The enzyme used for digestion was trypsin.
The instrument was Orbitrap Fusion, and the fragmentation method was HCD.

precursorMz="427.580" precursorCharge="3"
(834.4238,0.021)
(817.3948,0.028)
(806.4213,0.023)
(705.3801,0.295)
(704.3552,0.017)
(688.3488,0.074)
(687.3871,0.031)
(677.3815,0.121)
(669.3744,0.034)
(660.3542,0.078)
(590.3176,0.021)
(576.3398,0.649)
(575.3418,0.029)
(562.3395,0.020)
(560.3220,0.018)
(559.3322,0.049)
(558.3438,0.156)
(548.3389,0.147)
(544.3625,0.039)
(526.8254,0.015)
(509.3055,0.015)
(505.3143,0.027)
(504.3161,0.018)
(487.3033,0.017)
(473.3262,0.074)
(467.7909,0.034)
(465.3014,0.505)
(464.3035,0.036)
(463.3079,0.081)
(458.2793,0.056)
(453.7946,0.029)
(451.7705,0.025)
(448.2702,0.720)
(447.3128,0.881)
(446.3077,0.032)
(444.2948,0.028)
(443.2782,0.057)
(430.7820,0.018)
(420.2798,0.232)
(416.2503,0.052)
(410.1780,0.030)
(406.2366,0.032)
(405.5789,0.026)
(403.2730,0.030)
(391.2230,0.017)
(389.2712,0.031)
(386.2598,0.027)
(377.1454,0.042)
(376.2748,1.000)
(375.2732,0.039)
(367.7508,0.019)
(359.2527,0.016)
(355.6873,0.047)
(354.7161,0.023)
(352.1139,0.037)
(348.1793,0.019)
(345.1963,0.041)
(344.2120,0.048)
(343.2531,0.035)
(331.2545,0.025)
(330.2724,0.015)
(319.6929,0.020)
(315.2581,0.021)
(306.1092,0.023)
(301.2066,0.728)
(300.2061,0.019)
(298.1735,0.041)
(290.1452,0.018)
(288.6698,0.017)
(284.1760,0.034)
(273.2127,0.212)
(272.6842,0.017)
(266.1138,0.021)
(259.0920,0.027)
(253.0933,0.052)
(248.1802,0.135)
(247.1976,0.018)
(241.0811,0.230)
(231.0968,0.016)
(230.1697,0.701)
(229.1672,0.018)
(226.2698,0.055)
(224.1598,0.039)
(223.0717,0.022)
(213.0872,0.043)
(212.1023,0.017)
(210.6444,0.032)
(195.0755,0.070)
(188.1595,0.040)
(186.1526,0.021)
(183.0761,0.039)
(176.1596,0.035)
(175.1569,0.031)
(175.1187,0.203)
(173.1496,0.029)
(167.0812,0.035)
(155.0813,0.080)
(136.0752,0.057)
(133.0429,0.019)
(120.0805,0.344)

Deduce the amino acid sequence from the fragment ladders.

The precursor sits at m/z 427.580 with charge 3+, so the neutral mass is 1279.718 Da.

b ions, from the N-terminus, starting at a proton (1.007):
b1 301.2066: +300.1993 = A with the terminal +229.16
b2 448.2702: +147.0636 = F
b3 576.3398: +128.0696 = Q
b4 705.3801: +129.0403 = E
b5 834.4238: +129.0437 = E
Going from the last b ion to the whole peptide (MH+ minus water): 428.29 = a gap that may be A + K(+229.16) (this step gives no order)

Sequence with mass gaps: [TMT6plex]-AFQEE{428.29}.

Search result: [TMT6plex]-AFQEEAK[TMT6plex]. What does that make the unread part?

428.29 = AK[TMT6plex] (calculated 428.295)
Its calculated mass is 1279.718 Da, and the precursor gives 1279.718.

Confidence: very high
Ions assigned:
120.0805: imm F
224.1598: y(2)++
230.1697: cleaved tag
231.0968: EE-CO internal
241.0811: EE-H2O internal
259.0920: EE internal
273.2127: a(1)
301.2066: b(1)
359.2527: y(1)-NH3
376.2748: y(1)
420.2798: a(2)
447.3128: y(2)
448.2702: b(2)
548.3389: a(3)
558.3438: y(3)-H2O
559.3322: y(3)-NH3
576.3398: b(3)
677.3815: a(4)
687.3871: y(4)-H2O
688.3488: b(4)-NH3
705.3801: b(4)
806.4213: a(5)
817.3948: b(5)-NH3
834.4238: b(5)